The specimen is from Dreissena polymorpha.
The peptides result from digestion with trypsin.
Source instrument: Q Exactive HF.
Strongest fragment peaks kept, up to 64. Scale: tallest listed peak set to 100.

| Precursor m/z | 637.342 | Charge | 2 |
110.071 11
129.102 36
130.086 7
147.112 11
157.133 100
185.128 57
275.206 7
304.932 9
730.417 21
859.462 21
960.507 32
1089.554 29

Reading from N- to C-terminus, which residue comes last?
Residue: lysine (K).

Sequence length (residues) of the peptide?
Peptide length = 11 residues.

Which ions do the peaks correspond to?
147.11 is y1; 275.21 is y2; 730.42 is y6; 859.46 is y7; 960.51 is y8; 1089.55 is y9; 185.13 is b2; 129.10 is y1-H2O; 130.09 is y1-NH3; 157.13 is a2

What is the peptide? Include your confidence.
  ALETENNNLKK (confident)

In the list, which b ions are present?
b2.

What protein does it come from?
Translation elongation factor EF1B beta/delta subunit guanine nucleotide exchange domain-containing protein (DPMN_124029, A0A9D4GVE3), residues 88 to 98.

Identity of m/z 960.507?
The peak at m/z 960.507 comes from y8, that is, the last 8 residues (TENNNLKK), charge 1+.